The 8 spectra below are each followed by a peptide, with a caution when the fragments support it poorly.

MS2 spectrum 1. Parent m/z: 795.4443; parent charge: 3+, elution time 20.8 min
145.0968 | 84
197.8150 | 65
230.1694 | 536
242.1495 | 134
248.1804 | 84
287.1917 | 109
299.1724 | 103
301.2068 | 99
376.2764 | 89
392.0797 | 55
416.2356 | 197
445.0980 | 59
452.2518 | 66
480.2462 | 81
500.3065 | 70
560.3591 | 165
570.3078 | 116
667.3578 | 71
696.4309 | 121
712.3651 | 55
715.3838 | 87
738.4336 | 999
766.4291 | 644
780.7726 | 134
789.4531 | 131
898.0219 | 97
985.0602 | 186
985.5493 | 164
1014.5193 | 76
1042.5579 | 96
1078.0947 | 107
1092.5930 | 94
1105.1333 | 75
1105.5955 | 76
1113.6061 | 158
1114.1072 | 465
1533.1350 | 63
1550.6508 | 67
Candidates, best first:
1. (tmt)-ADSSPVK(tmt)AGVETTTPSK(tmt), carrying a sodium ion in place of a proton (+21.982 Da) at an undetermined site, probability 0.40
Marked peaks:
- 230.17: whole tag
- 301.21: b1
- 376.28: y1
- 416.24: b2
- 560.36: y3
- 789.45: prec-18^3+
- 898.02: y13^2+
- 985.06: y15^2+
- 1014.52: y7
- 1042.56: y16^2+
- 1113.61: y8

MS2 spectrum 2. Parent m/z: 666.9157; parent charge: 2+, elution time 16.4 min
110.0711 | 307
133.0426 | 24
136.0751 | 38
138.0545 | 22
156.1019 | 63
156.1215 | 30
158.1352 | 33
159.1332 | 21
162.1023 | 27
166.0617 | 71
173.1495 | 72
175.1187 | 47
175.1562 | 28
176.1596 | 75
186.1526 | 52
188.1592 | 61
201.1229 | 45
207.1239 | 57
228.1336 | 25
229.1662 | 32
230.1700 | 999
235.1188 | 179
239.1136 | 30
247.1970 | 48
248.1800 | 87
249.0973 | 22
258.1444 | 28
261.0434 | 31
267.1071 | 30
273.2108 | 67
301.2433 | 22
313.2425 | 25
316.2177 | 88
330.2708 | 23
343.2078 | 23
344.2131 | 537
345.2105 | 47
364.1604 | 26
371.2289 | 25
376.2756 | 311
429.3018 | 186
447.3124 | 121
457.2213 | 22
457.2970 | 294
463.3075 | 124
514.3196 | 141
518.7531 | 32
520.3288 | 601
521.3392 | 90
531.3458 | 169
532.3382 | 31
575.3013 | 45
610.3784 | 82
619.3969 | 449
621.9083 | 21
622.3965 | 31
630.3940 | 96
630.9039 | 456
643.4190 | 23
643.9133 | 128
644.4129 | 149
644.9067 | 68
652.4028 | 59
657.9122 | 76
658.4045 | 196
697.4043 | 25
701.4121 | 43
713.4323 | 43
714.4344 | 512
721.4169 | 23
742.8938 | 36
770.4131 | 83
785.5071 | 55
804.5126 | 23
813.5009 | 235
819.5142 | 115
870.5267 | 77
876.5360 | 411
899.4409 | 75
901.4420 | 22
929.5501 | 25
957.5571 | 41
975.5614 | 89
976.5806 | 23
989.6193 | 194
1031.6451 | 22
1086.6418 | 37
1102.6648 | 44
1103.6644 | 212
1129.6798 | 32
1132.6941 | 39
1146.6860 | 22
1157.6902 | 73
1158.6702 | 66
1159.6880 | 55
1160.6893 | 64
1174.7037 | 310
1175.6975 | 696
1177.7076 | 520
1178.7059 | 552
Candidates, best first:
1. (tmt)-NLGK(lac)VGSK(tmt), probability 0.75
Marked peaks:
- 230.17: whole tag
- 316.22: a1
- 344.21: b1
- 371.23: internal LGK(lac)
- 376.28: y1
- 429.30: a2
- 457.30: b2
- 463.31: y2
- 514.32: b3
- 520.33: y3
- 619.40: y4
- 657.91: prec-18^2+
- 658.40: prec-17^2+
- 697.40: b4-17
- 714.43: b4
- 785.51: a5
- 813.50: b5
- 819.51: y5
- 870.53: b6
- 876.54: y6
- 957.56: b7
- 989.62: y7

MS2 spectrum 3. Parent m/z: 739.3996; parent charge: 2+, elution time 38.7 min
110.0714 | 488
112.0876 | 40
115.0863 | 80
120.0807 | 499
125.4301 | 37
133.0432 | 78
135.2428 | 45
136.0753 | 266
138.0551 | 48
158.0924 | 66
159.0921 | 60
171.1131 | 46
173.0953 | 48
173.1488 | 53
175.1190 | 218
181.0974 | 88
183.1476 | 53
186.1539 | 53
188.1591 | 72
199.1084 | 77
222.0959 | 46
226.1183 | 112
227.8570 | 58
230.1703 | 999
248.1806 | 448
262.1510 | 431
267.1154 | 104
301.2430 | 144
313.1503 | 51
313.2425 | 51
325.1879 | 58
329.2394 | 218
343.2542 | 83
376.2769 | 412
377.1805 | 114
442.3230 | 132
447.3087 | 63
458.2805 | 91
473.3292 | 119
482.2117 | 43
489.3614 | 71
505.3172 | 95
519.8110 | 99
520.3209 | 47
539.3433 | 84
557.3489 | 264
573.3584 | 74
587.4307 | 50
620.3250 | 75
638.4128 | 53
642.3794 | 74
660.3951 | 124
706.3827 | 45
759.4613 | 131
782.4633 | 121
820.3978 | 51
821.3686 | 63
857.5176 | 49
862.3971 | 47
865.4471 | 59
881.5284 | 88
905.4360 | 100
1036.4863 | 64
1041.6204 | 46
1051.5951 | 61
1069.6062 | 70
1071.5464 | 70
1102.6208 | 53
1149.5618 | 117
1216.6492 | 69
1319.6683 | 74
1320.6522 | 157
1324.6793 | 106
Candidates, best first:
1. (tmt)-VLMSVLNDN(deam)SR, probability 0.99
Mass error: +2.5 ppm | Order taken from the database: L6-D8
Marked peaks:
- 112.09: immonium R-17
- 158.09: y1-17
- 175.12: y1
- 230.17: whole tag
- 262.15: y2
- 301.24: a1
- 329.24: b1
- 377.18: y3
- 442.32: b2
- 573.36: b3
- 642.38: b4-18
- 660.40: b4
- 759.46: b5
- 905.44: y8
- 1036.49: y9
- 1149.56: y10
- 1216.65: b9

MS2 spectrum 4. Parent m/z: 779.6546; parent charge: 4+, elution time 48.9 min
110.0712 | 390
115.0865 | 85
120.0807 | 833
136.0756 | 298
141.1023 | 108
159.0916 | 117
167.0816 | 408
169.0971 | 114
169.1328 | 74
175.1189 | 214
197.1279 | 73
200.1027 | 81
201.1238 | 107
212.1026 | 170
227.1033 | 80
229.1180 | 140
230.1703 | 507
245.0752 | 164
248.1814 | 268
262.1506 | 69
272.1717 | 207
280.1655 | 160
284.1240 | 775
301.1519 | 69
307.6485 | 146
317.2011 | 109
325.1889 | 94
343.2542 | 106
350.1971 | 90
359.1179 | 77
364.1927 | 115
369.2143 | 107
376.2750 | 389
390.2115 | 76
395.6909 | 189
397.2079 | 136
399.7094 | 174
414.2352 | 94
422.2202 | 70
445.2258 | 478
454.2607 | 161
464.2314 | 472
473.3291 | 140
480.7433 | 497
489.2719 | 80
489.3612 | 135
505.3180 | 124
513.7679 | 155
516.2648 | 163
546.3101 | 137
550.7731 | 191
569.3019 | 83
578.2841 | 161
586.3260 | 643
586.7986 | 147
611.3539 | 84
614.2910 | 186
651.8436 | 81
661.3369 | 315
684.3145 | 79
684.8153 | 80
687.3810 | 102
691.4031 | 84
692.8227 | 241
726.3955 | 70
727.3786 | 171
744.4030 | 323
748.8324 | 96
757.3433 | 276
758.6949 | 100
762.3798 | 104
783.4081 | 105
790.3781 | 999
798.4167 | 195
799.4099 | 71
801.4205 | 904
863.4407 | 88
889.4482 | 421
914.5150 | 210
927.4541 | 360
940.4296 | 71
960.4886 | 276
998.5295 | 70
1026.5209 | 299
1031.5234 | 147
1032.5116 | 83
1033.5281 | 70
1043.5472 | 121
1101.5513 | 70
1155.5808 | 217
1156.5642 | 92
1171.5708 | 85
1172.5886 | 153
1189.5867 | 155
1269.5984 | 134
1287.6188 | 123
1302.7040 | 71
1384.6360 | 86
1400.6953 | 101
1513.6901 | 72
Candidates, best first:
1. (tmt)-STQDEVAASAILTAQLDEELGGTPVQSR, probability 0.99
Mass error: +0.3 ppm | Peptide ends: one end was not made by the enzyme | Order taken from the database: T2-Q3, S9-A10, I11-Q15
Marked peaks:
- 175.12: y1
- 230.17: whole tag
- 262.15: y2
- 301.15: internal TAQ
- 317.20: b1
- 325.19: internal PVQ
- 364.19: y7-17^2+
- 390.21: y3
- 414.24: internal LTAQ
- 489.27: y4
- 513.77: y10-17^2+
- 546.31: b3
- 569.30: y5-17
- 578.28: y11-17^2+
- 586.33: y5
- 586.80: y11^2+
- 661.34: b4
- 687.38: y6
- 726.40: y7-18
- 727.38: y7-17
- 744.40: y7
- 762.38: a5
- 783.41: y8-18
- 790.38: b5
- 801.42: y8
- 889.45: b6
- 914.52: y9
- 960.49: b7
- 1026.52: y10-17
- 1031.52: b8
- 1043.55: y10
- 1155.58: y11-17
- 1171.57: b10-18
- 1172.59: y11
- 1189.59: b10
- 1269.60: y12-18
- 1287.62: y12
- 1400.70: y13

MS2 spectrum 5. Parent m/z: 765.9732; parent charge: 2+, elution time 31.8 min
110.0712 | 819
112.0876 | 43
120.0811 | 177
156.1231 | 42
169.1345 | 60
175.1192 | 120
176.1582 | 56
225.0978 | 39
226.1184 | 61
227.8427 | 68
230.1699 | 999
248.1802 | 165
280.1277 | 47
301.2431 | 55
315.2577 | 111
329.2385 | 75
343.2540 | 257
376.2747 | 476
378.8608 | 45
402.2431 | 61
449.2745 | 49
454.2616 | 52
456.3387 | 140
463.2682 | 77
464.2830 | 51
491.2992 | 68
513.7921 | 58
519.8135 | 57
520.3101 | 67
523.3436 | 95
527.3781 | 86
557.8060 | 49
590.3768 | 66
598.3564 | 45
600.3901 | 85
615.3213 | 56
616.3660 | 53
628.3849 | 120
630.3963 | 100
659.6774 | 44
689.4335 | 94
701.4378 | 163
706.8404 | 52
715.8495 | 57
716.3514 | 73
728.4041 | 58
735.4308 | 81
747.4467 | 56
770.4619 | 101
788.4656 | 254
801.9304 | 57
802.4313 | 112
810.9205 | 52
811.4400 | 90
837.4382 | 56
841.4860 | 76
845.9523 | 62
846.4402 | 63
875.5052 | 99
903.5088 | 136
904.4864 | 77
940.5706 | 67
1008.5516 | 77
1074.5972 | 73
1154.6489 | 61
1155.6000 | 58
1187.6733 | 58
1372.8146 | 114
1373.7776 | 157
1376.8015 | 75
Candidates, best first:
1. (tmt)-LLAQGEVVDK(tmt) as its M+1 isotope, probability 0.99
Order taken from the database: G5-E6
Marked peaks:
- 230.17: whole tag
- 315.26: a1
- 343.25: b1
- 376.27: y1
- 456.34: b2
- 491.30: y2
- 527.38: b3
- 590.38: y3
- 689.43: y4
- 841.49: b6
- 875.51: y6
- 940.57: b7
- 1074.60: y8
- 1154.65: b9
- 1187.67: y9

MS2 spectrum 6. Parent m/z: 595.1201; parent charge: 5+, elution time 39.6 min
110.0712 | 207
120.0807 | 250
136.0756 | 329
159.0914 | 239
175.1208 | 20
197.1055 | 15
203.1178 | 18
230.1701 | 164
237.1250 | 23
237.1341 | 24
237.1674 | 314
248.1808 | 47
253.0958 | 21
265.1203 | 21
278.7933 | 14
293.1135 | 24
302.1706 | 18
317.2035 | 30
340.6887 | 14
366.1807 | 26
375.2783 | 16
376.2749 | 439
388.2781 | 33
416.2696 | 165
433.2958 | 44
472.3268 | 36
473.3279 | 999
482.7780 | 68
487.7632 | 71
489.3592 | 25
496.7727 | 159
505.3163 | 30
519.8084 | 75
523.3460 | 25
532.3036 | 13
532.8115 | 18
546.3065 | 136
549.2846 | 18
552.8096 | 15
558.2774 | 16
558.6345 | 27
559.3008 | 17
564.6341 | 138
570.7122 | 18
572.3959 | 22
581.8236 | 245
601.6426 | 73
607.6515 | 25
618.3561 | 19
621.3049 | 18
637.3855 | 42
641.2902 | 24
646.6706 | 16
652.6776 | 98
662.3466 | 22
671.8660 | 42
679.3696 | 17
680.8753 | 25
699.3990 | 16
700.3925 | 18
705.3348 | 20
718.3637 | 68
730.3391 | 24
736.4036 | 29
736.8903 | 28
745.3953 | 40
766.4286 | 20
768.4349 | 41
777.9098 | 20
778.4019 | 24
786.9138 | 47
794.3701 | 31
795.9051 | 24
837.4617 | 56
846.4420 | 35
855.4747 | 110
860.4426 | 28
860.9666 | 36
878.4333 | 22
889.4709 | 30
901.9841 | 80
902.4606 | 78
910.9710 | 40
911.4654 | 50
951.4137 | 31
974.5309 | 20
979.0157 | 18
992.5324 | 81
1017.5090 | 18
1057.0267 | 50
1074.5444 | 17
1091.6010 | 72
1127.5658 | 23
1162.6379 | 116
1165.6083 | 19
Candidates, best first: no peptide assigned

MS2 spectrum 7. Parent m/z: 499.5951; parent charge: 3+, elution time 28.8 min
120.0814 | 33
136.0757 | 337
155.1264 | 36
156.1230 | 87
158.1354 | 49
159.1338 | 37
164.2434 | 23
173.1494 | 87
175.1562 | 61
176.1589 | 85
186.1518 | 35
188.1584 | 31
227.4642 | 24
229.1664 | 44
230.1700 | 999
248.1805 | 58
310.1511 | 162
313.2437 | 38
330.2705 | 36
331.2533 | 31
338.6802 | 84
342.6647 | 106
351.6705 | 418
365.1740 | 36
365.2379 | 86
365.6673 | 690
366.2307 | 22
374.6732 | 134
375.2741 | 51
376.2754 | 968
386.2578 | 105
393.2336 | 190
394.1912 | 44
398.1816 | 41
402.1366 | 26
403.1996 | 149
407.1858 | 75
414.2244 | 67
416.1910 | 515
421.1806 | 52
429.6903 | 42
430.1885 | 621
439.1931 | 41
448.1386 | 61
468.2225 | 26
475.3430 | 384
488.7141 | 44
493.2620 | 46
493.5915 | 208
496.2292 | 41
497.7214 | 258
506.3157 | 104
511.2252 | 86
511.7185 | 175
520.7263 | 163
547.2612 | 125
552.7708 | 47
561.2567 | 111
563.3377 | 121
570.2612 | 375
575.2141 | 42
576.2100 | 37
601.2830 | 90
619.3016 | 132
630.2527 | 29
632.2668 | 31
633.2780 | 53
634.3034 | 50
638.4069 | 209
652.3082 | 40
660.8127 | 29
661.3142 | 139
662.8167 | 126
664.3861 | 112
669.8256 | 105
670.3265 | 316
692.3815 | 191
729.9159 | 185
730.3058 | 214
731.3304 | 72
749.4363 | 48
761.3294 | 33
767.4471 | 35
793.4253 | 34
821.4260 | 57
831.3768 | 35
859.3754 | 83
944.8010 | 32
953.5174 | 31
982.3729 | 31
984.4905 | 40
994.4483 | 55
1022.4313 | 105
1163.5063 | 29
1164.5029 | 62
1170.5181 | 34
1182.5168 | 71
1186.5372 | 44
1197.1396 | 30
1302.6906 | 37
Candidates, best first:
1. (tmt)-YLGEEYVK(tmt) + a calcium ion in place of two protons (+37.947 Da) (site open), probability 0.90
Marked peaks:
- 136.08: immonium Y
- 230.17: whole tag
- 365.24: a1
- 376.28: y1
- 393.23: b1
- 475.34: y2
- 493.59: prec-18^3+
- 496.23: y6^2+
- 506.32: b2
- 552.77: y7^2+
- 563.34: b3
- 638.41: y3
- 749.44: y4-18
- 767.45: y4
- 831.38: a5
- 859.38: b5
- 1022.43: b6

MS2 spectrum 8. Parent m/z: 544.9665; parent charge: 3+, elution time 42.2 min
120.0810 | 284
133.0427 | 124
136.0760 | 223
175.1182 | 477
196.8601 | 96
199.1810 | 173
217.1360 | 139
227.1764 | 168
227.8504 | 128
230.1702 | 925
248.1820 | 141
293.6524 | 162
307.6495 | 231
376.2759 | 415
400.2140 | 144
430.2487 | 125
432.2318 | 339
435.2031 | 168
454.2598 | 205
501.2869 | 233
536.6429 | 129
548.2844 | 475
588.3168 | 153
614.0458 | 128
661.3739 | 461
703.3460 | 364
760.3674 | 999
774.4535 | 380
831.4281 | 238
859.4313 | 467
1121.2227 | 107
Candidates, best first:
1. (tmt)-EAASN(deam)GVLLLMER, probability 0.99
Mass error: +1.3 ppm | Order taken from the database: E1-A2, M11-E12
Marked peaks:
- 175.12: y1
- 199.18: internal LL-28
- 227.18: internal LL
- 230.17: whole tag
- 430.25: b2
- 435.20: y3
- 501.29: b3
- 548.28: y4
- 588.32: b4
- 661.37: y5
- 703.35: b5
- 760.37: b6
- 774.45: y6
- 859.43: b7

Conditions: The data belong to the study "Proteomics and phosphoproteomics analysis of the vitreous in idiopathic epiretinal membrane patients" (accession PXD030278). The analysed material came from Homo sapiens. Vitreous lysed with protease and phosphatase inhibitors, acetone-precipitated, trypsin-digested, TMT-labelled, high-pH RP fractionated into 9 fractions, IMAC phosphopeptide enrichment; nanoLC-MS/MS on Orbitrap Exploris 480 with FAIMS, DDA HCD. Experimental condition: material: vitreous humor. Protein cleavage by trypsin. Setup: Orbitrap Exploris 480, HCD.